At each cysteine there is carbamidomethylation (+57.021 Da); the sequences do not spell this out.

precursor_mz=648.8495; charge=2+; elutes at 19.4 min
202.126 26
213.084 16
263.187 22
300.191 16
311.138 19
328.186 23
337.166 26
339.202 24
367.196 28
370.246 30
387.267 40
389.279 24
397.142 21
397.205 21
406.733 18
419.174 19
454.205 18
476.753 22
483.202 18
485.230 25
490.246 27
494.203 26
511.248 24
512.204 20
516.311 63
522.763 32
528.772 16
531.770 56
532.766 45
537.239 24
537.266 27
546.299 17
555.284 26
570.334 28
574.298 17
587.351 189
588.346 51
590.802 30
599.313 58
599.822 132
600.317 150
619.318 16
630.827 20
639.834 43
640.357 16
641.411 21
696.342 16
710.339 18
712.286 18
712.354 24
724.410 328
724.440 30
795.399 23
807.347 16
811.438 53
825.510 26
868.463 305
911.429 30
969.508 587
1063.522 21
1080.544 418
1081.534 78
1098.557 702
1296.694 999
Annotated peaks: 300.191 (a3) | 328.186 (b3) | 370.246 (y3-NH3) | 387.267 (y3) | 476.753 (y9-NH3++) | 516.311 (y4) | 555.284 (b6-H2O) | 587.351 (y5) | 590.802 (y11-NH3++) | 599.313 (y11++) | 639.834 (prec-H2O++) | 710.339 (b7) | 724.410 (y6) | 811.438 (y7) | 868.463 (y8) | 969.508 (y9) | 1080.544 (y10-H2O) | 1081.534 (y10-NH3) | 1098.557 (y10) | 1296.694 (prec)
Peptide: VVETGSHAELVR
Conf.: near certain, 99%
Other contenders: nothing close
Mods: none
Error: +0.8 ppm
Explained intensity: 76%
Backbone bonds with an ion: 9 of 11
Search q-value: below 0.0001
Source protein: Phospholipid-lipopolysaccharide ABC transporter (CCNA_00307, A0A0H3C504)
Location: 569-580
Residues the ladder does not order: L10-R12

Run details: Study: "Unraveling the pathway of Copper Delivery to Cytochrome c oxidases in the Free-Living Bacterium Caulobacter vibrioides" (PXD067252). Sample: Caulobacter vibrioides NA1000. The sample: strain: NA1000; material: whole cells. The peptides come from proteins digested with trypsin. Mass spectrometer: timsTOF Pro.